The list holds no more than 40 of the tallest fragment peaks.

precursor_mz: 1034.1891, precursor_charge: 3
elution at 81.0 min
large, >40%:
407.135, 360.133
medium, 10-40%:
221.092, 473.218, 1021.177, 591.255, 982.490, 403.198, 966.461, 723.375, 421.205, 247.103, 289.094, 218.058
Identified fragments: 247.103 is y3 +GGN | 407.135 is y4 +C(+57.02) | 591.255 is y6 +AL | 221.092 is b2 +YG | 421.205 is b4 +IS | 403.198 is b4-H2O | 218.058 is internal-C(+57.02)G | 289.094 is internal-C(+57.02)Q | 360.133 is internal-C(+57.02)QA | 473.218 is internal-LC(+57.02)QA
Possible identities:
  YGISLC(+57.02)QAILDETKGDYEKILVALC(+57.02)GGN (about even, 60%)
Neutral mass: 3099.545 Da

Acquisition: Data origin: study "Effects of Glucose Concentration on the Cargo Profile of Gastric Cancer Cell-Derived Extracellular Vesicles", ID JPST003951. The specimen is from Mus musculus. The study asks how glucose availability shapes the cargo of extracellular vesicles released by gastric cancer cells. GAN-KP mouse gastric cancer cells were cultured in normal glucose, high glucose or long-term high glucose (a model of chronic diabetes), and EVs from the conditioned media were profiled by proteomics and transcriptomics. Conditions of this sample: strain: GAN-KP gastric cancer cells; material: extracellular vesicles from conditioned medium. The sample was digested using trypsin. Instrument used: Q Exactive.